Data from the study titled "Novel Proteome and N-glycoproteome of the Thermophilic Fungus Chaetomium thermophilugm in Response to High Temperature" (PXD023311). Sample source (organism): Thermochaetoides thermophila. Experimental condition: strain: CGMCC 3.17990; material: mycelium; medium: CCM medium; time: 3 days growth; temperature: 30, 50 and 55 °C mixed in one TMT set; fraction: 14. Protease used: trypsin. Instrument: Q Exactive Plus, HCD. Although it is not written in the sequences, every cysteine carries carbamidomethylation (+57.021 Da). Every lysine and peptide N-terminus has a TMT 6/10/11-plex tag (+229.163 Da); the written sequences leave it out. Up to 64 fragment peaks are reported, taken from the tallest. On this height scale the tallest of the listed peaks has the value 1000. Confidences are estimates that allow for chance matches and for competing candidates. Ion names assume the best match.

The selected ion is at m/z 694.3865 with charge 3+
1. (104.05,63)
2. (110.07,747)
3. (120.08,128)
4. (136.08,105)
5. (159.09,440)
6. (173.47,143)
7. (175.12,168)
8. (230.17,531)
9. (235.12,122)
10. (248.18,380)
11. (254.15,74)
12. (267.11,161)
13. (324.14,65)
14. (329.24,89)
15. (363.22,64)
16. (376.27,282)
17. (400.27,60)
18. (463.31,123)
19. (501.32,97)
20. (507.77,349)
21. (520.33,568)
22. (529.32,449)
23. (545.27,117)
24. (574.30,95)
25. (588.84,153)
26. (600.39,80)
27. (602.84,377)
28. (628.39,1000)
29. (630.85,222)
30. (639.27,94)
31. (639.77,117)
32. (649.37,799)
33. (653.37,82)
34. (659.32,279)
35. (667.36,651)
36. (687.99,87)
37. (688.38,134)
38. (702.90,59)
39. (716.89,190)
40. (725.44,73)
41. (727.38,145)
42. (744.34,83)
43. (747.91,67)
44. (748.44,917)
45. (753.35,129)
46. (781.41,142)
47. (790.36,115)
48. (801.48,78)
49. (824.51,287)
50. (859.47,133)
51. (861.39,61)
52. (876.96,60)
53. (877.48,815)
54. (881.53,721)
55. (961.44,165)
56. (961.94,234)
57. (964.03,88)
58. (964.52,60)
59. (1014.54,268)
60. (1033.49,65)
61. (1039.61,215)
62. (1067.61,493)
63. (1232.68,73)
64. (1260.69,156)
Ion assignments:
376.27	y1 +K
463.31	y2 +S
520.33	y3 +G
649.37	y4 +E
748.44	y5 +V
877.48	y6 +E
1014.54	y7 +H
507.77	y7(2+)
727.38	y11(2+)
876.96	y14(2+) +AEV
329.24	b1 +V
400.27	b2 +A
529.32	b3 +E
628.39	b4 +V
725.44	b5 +P
824.51	b6 +V
881.53	b7 +G
1067.61	b8 +W
602.84	b9(2+) +H
667.36	b10(2+) +E
716.89	b11(2+) +V
781.41	b12(2+) +E
859.47	y6-H2O
501.32	a3
600.39	a4
1039.61	a8
688.38	prec-H2O(3+)
254.15	internal-PVG
267.11	internal-HE
324.14	internal-WH
110.07	Imm-H
159.09	Imm-W
230.17	whole tag
Proposed sequence: VAEVPVGWHEVEGSK
Probability correct: 99%
Modifications: only the fixed ones | Molecular formula: C89[13C]8H151N21[15N]2O27 | Calculated monoisotopic mass: 2080.1359 Da | Share of listed intensity explained: 75% | From protein: dolichyl-phosphate beta-glucosyltransferase (CTHT_0032790, G0S5F6) | Position in protein: 393-407 | Order not shown by the fragments: none